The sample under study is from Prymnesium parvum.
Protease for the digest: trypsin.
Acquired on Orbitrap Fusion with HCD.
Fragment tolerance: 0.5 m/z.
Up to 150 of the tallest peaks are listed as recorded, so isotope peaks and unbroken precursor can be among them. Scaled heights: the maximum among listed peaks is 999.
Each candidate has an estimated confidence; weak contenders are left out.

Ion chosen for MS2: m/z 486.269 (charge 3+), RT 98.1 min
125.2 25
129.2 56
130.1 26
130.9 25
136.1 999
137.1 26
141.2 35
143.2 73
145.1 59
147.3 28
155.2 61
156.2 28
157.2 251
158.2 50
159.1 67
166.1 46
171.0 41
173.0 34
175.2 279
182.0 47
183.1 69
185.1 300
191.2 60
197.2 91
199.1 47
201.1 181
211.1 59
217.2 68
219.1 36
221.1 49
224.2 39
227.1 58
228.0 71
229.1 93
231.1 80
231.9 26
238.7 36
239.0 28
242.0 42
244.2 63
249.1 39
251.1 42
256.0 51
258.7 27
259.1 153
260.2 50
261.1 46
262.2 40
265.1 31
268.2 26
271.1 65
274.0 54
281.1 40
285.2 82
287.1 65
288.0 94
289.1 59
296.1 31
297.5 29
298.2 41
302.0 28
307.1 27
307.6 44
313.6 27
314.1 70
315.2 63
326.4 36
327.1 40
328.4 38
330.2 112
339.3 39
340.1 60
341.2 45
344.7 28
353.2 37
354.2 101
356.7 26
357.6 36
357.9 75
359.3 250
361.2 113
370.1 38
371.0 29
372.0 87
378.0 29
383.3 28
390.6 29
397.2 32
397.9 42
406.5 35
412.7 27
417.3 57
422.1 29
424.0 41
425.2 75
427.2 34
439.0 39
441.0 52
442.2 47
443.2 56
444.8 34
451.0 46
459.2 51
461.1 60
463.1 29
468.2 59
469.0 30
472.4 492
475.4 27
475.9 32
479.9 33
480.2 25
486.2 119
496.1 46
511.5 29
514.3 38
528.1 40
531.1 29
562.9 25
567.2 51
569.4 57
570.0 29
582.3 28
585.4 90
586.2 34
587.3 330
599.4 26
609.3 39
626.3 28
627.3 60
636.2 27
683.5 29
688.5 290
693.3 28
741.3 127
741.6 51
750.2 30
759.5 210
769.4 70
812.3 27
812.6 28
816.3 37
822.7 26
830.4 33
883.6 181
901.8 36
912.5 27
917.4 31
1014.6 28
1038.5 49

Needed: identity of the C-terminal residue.
Arginine, i.e. R.

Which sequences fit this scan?
1) LAEELAAATDLALR (confidence 99%)

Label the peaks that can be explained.
y1 = 175.2 | b2 = 185.1 | y3 = 359.3 | b4 = 443.2 | y4 = 472.4 | b12++ = 585.4 | y5 = 587.3 | b6 = 627.3 | y6 = 688.5 | y7 = 759.5 | b8 = 769.4 | y9-H2O = 883.6 | y10 = 1014.6

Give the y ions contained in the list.
y1, y3, y4, y5, y6, y7 and y10.

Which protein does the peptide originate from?
aspartate--tRNA ligase (AB1Y20_009852, A0AB34K1K9), residues 396 to 409.

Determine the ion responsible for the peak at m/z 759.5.
m/z: 759.5 | Ion: y7 | Description: the last 7 residues (ATDLALR), charge 1+

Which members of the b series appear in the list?
b2, b4, b6, b8 and b12.